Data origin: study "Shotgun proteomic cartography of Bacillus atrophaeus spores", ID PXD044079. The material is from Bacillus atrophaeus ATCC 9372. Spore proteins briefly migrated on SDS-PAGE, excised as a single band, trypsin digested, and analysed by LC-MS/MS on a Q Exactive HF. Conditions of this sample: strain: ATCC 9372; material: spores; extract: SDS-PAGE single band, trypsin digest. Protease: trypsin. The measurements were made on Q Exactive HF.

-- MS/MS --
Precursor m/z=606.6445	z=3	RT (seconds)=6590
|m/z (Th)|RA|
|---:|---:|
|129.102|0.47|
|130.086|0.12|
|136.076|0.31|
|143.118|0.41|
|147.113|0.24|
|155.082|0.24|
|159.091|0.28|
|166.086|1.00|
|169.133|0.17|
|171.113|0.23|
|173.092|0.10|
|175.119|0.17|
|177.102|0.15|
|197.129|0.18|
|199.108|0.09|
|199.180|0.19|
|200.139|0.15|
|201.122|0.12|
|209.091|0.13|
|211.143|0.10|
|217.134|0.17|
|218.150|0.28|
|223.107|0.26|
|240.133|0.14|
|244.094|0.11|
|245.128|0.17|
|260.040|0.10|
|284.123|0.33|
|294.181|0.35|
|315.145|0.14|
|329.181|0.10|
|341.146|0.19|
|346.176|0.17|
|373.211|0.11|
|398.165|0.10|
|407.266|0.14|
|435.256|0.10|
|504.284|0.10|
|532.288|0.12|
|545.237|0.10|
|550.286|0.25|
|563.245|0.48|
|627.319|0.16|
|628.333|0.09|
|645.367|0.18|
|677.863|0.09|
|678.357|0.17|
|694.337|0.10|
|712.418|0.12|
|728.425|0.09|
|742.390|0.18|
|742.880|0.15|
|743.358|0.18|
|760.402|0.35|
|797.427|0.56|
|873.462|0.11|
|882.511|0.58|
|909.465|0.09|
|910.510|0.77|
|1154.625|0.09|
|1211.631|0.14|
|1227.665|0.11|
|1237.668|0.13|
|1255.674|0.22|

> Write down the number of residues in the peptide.
It has 17 residues.

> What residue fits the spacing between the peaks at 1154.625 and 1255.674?
Difference 101.049, in line with threonine (T) (residue mass 101.048).

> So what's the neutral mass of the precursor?
The value is 1816.912 Da, the product of (m/z − 1.00728) and 3.

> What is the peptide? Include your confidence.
{"AVENRLNIPFTPGEGGF": "99%"}

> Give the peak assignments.
143.118 -> a2; 166.086 -> y1; 171.113 -> b2; 223.107 -> y2; 244.094 -> int GEG; 284.123 -> int PGE; 341.146 -> int PGEG; 346.176 -> int PFT; 398.165 -> int PGEGG; 504.284 -> b9(2+); 545.237 -> y6-18; 563.245 -> y6; 628.333 -> b11(2+); 797.427 -> b7; 882.511 -> a8; 909.465 -> precursor(2+); 910.510 -> b8; 1154.625 -> b10; 1237.668 -> b11-18; 1255.674 -> b11

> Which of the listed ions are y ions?
y1, y2 and y6.